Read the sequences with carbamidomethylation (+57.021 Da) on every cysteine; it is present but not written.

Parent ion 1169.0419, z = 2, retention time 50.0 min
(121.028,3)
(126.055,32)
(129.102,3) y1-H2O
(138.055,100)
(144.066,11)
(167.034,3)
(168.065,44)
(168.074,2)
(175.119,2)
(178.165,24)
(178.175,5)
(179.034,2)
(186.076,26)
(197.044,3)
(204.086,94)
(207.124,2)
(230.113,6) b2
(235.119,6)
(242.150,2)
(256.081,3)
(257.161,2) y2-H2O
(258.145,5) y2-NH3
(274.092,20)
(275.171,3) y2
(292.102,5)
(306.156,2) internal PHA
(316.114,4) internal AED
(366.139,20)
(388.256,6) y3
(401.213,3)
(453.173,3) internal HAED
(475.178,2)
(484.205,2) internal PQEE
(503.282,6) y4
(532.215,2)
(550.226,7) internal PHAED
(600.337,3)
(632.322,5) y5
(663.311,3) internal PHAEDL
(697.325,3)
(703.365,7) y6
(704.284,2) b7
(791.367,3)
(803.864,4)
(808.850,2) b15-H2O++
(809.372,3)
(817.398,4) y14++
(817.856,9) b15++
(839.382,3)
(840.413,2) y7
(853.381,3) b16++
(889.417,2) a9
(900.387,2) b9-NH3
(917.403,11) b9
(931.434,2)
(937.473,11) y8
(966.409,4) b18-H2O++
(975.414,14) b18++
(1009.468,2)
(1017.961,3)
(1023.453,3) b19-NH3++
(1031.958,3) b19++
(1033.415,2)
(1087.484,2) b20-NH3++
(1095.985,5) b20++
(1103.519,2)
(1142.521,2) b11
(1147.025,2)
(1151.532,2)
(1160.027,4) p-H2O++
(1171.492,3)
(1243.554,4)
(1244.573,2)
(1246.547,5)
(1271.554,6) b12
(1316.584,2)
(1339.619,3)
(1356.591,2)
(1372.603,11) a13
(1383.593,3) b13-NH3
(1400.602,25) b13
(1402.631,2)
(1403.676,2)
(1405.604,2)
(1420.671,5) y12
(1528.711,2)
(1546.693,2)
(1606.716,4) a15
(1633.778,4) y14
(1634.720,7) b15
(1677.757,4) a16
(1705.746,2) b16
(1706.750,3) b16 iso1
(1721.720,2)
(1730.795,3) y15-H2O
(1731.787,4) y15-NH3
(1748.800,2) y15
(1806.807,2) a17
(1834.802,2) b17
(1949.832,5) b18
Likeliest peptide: TQSSGQDGRPQEEPHAEDLQK
Match probability: 0.99
Other candidates: none in contention
Formula: C94H149N31O39
Calculated monoisotopic mass: 2336.0629 Da
Explained intensity: 33%
From protein: Phosphatidylinositol 4-phosphate 5-kinase type-1 gamma (Pip5k1c, O70161)
Location: 552-572
Organism: Mus musculus
Residues whose order the peaks leave open: T1-Q2, S3-Q6, G8-R9, P10-Q11

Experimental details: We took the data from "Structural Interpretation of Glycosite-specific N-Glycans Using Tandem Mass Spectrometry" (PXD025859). Sample details: organism: Mus musculus; material: brain; treatment: untreated; extract: C18 desalting, MAX then HILIC glycopeptide enrichment. Protease for the digest: trypsin. These are HCD spectra acquired on Orbitrap Fusion Lumos.